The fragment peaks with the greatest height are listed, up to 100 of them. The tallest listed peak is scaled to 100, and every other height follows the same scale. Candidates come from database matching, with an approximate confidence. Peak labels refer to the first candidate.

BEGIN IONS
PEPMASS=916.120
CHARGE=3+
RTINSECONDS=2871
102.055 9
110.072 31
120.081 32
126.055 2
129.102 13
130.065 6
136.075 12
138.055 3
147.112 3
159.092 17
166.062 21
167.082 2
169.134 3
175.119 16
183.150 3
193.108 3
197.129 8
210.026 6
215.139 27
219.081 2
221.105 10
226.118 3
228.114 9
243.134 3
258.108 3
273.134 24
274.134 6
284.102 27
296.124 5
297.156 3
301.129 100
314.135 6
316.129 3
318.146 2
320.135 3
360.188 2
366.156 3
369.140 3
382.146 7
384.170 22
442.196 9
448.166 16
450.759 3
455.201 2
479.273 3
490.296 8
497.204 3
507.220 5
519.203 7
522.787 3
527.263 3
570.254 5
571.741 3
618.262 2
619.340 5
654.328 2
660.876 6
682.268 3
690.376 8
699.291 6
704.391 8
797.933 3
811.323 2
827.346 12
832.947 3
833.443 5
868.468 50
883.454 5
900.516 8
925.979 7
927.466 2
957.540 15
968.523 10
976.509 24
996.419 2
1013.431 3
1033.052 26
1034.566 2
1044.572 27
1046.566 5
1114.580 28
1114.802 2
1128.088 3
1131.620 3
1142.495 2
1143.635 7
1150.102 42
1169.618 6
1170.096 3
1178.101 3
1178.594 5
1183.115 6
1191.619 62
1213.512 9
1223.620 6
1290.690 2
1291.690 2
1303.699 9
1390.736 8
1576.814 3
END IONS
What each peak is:
b2 301.13
y21-64^2+ 1191.62
y15^2+ 868.47
y20^2+ 1150.10
immonium F 120.08
immonium H 110.07
y19^2+ 1114.58
int(LT) 215.14
y18^2+ 1033.05
a2 273.13
y17^2+ 976.51
b3-64 384.17
immonium W 159.09
b3 448.17
y1 175.12
immonium Y 136.08
y8 968.52
int(PV) 197.13
y12^2+ 704.39
y12-17 1390.74
int(M(ox)AY) 382.15
y16^2+ 925.98
b4 519.20
y11^2+ 660.88
y21^2+ 1223.62
y14^2+ isotope 833.44
y14^2+ 832.95
int(DAA) 258.11
b5 682.27
y13-17 1576.81
int(PV-28) 169.13
int(M(ox)A) 219.08
y3-17 360.19
b4-64 455.20
y5-17 654.33
Ranked matches: {"YHM(ox)AYLTDAAWSPVRPTVFFTTR": "high"}
PTMs: oxidation on M3; Matched intensity: 63%; Residues the ladder does not order: Y1-H2, A10-W11, P13-R15, P16-T22

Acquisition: The material is from Homo sapiens. The sample: material: ejaculated spermatozoa. The sample was digested using trypsin. The technique used to fragment the peptides was HCD.